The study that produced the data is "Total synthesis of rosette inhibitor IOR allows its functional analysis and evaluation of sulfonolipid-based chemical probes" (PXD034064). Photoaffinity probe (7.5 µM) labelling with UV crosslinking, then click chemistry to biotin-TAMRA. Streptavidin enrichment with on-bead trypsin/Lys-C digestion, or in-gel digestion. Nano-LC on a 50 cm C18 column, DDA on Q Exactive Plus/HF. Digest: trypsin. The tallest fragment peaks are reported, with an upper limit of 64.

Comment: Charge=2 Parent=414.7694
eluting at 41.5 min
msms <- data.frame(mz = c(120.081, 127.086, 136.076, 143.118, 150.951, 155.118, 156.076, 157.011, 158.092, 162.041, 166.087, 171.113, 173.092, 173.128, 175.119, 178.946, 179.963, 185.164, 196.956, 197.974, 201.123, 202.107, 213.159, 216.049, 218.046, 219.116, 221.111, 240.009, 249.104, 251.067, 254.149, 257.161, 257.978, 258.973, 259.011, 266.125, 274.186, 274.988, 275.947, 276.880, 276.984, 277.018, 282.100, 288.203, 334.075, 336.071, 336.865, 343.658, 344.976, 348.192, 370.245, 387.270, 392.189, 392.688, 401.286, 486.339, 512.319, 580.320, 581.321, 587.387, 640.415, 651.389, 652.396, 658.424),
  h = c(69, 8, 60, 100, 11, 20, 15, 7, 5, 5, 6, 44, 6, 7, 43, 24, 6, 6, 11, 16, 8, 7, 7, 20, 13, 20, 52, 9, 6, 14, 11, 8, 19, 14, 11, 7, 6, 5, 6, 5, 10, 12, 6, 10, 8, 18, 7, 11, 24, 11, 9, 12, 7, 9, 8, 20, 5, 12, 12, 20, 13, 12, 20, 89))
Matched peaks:
a2: 143.118
y6: 658.424
b2: 171.113
y1: 175.119
y4: 486.339
y5: 587.387
y6-H2O: 640.415
y3: 387.270
y3-NH3: 370.245
y2-NH3: 257.161
y2: 274.186
y1-NH3: 158.092
Sequences that fit:
  AVATVLVR (confidence 99%)
Chemical formula: C37H69N11O10 | Error: +1.6 ppm | Bonds covered: 6 of 7 | Source protein: protein-tyrosine-phosphatase (PTSG_11235, F2USU1) | Protein positions: 4047-4054 | Taxon: Salpingoeca rosetta | Residues the ladder does not order: A1-V2